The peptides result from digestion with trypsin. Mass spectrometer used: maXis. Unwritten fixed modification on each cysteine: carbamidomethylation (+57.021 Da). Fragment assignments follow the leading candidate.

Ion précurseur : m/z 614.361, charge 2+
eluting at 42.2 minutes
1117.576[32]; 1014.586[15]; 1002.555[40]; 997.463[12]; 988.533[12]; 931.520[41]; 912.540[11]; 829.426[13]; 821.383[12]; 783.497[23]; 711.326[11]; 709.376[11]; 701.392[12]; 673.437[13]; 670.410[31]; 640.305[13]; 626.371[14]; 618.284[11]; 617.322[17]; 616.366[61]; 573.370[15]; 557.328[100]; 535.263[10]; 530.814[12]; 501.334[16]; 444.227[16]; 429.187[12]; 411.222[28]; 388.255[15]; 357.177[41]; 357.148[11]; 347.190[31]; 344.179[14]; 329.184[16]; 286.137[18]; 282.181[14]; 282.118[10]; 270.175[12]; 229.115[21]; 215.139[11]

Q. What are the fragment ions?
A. 347.190 y3, 557.328 y5, 670.410 y6, 783.497 y7, 912.540 y8, 215.139 b2, 329.184 y3-H2O, 282.181 PLA internal, 344.179 TEI internal, 411.222 PLAE internal

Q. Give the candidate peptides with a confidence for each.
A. LTTEIIPLAEK [99%]

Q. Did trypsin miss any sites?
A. No missed cleavages.

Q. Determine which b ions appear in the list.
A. b2.